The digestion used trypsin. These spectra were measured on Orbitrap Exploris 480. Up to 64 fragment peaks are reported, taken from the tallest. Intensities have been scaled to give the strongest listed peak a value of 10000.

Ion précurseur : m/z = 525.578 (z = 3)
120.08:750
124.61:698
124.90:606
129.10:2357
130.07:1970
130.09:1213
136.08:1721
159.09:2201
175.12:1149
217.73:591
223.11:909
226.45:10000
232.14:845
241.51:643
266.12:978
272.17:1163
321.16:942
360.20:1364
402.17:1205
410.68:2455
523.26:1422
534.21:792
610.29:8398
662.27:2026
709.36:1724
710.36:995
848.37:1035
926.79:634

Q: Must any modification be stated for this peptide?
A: No, nothing to report.

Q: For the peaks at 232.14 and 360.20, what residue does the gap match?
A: The spacing of 128.06 matches glutamine (Q), whose residue mass is 128.06.

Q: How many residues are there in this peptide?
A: 13 residues.

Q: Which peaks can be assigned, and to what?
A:
610.29 y(5)
159.09 imm(W)
662.27 b(6)-H2O
709.36 y(6)
136.08 imm(Y)
523.26 y(4)
360.20 y(3)
175.12 y(1)
266.12 b(3)-H2O
232.14 y(2)
534.21 b(5)-H2O

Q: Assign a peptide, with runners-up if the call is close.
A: EGPMHQWVSYQGR 0.99

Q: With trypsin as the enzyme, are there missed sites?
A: No, none.

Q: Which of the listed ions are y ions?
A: y1, y2, y3, y4, y5 and y6.

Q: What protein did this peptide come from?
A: Semaphorin-3B (SEMA3B, Q13214), residues 359 to 371.

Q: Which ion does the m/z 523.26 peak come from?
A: m/z 523.26 is labelled y(4), which refers to the last 4 residues (YQGR), charge 1+.